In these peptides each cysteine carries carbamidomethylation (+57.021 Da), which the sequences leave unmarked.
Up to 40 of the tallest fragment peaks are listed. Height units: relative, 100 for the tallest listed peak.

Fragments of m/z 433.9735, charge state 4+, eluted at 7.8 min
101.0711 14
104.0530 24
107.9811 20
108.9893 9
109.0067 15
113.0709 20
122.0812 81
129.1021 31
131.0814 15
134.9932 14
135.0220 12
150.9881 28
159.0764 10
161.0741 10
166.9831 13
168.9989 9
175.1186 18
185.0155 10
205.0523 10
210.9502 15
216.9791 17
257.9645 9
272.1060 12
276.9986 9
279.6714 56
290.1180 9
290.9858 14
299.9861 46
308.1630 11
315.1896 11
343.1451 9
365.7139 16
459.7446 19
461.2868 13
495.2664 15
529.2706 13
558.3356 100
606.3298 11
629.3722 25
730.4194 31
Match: GTNKGASQAGMTAPGTKR 0.99
Chemical formula: C69H121N25O25S
Theoretical neutral mass: 1731.8686 Da
Matched intensity: 49%
Precursor neutral mass: 1731.865 Da
Residues the ladder does not order: G1-T2, N3-A6, S7-Q8, G10-M11, G15-K17
Assigned peaks: 175.1186 -> y1 | 461.2868 -> y4 | 558.3356 -> y5 | 279.6714 -> y5(2+) | 629.3722 -> y6 | 315.1896 -> y6(2+) | 730.4194 -> y7 | 365.7139 -> y7(2+) | 459.7446 -> y9(2+) | 495.2664 -> y10(2+) | 159.0764 -> b2 | 529.2706 -> b6 | 131.0814 -> a2 | 272.1060 -> int(GMT-H2O) | 290.1180 -> int(GMT) | 101.0711 -> Q immonium | 104.0530 -> M immonium

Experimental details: The sample under study is from Homo sapiens. The sample: run type: fraction series; material: ureter tissue; clinical group: healthy; extract: whole tissue protein extract, OFFGel isoelectric focusing prefractionation, tryptic digest; method: Q Exactive, 120 min reversed-phase gradient, DDA; fraction: OFFGel fraction 9. Fragmentation was done with HCD.